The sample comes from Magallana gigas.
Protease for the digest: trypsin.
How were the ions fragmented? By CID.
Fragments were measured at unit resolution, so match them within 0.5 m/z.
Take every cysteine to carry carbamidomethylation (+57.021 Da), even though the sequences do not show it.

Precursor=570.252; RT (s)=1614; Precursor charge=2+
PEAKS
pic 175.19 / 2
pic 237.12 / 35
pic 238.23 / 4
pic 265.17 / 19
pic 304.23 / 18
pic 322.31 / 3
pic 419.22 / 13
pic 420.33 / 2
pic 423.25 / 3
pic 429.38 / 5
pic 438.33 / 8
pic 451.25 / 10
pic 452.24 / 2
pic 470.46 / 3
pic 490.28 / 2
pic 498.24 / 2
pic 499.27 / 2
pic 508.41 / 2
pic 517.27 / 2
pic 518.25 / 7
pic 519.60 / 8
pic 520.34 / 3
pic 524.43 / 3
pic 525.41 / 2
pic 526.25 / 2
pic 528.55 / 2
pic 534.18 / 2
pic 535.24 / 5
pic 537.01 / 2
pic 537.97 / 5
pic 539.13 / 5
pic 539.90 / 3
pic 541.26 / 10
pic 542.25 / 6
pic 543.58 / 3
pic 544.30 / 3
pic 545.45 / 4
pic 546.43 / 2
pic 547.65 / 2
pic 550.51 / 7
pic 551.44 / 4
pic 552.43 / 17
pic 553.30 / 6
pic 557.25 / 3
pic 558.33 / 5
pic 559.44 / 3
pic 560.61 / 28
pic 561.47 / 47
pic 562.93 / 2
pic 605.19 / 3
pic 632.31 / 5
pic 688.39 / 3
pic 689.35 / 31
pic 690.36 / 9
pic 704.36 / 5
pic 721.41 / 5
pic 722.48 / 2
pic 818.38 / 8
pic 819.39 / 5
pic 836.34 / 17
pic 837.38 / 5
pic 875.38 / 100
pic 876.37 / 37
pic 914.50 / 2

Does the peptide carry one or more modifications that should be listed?
Yes, it is modified: oxidation on M3.

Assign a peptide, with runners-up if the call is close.
SSM(ox)EQEKER (very likely)

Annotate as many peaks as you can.
304.23 y2; 451.25 b4; 452.24 b4 M+1; 544.30 y4-NH3; 689.35 y5; 690.36 y5 M+1; 836.34 b7; 837.38 b7 M+1